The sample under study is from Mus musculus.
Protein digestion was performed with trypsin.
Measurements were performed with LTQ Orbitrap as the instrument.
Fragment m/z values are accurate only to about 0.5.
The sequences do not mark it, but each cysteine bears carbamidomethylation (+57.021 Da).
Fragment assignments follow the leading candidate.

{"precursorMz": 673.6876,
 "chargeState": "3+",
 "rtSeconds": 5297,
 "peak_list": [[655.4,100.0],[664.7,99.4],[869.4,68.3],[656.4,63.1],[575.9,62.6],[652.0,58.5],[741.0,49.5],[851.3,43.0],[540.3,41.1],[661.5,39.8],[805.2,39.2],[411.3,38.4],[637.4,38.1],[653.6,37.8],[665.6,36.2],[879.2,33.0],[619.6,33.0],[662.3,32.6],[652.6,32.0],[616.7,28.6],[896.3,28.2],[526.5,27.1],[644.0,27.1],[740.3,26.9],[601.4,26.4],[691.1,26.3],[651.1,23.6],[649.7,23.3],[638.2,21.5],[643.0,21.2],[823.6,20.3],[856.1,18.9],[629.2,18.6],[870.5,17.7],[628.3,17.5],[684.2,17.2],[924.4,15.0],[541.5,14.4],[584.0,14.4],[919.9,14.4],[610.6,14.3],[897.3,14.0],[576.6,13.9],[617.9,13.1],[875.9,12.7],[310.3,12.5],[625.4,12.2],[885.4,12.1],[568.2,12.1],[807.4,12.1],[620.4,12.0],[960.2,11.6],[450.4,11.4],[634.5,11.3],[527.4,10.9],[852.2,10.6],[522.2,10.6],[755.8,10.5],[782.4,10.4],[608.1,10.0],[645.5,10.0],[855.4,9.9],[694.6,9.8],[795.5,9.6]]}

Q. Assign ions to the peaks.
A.
869.4	y7
575.9	b10++
540.3	y4
805.2	b14++
411.3	y3
619.6	b11++
526.5	b9++
740.3	b13++
870.5	y7 iso1
684.2	b12++
310.3	y2
782.4	y6
855.4	b15++

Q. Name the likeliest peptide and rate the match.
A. FSHPEIVQLVSELETER[+6.0201] (confident, 99%)

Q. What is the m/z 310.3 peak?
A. The peak at m/z 310.3 is the ion y2, which here means the last 2 residues (ER), charge 1+.